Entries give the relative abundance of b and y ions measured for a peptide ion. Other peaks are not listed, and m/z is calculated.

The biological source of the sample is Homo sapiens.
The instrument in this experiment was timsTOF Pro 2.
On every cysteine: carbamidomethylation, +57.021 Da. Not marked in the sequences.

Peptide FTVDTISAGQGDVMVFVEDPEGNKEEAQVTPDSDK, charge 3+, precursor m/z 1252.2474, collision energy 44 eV
463.219:69% b4
662.299:54% y6
677.350:83% b6
761.368:99% y7
835.420:98% b8
892.441:53% b9
1020.500:83% b10
1077.521:51% b11
1117.508:100% y20²⁺
1432.151:46% y26²⁺
1433.658:60% b27²⁺
1460.661:52% y27²⁺

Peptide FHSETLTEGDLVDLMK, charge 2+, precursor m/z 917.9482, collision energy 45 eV
285.135:89% b2
372.167:52% b3
391.237:41% y3
501.209:41% b4
506.264:53% y4
602.257:29% b5
605.333:100% y5
715.341:31% b6
816.389:58% b7
890.465:39% y8
945.431:84% b8
1117.480:32% b10
1120.555:44% y10
1233.640:57% y11

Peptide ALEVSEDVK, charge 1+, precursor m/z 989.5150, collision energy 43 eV
314.171:46% b3
413.239:72% b4
500.271:84% b5
577.283:100% y5
676.351:56% y6
744.341:89% b7
805.394:9% y7
843.409:49% b8

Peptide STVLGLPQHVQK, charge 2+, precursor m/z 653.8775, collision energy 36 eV
288.155:13% b3
374.240:2% y3
401.239:8% b4
458.261:24% b5
511.299:18% y4
571.345:19% b6
639.357:13% y5
736.410:100% y6
849.494:12% y7
906.516:11% y8
933.515:3% b9
1019.600:31% y9
1032.584:10% b10
1118.668:18% y10

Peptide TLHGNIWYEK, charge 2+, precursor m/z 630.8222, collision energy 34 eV
276.155:88% y2
409.219:16% b4
523.262:53% b5
625.298:58% y4
636.346:26% b6
738.382:59% y5
822.426:24% b7
852.425:36% y6
909.446:56% y7
1046.505:76% y8
1114.532:100% b9

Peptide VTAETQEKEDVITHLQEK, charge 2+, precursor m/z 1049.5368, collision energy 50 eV
654.357:84% y5
755.405:86% y6
759.352:88% b7
868.489:66% y7
1016.490:88% b9
1082.584:100% y9
1339.722:53% y11

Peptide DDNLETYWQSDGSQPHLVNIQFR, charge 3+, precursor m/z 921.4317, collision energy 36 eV
345.104:45% b3
458.188:100% b4
562.322:64% y9²⁺
587.231:93% b5
688.278:47% b6
755.892:100% y13²⁺
776.441:82% y6
799.408:96% y14²⁺
851.342:40% b7
863.437:76% y15²⁺
889.525:28% y7
956.477:95% y16²⁺
1026.584:16% y8
1038.008:78% y17²⁺
1088.532:77% y18²⁺
1123.637:32% y9
1153.053:48% y19²⁺
1209.595:60% y20²⁺
1294.588:43% b22²⁺
1367.539:16% b11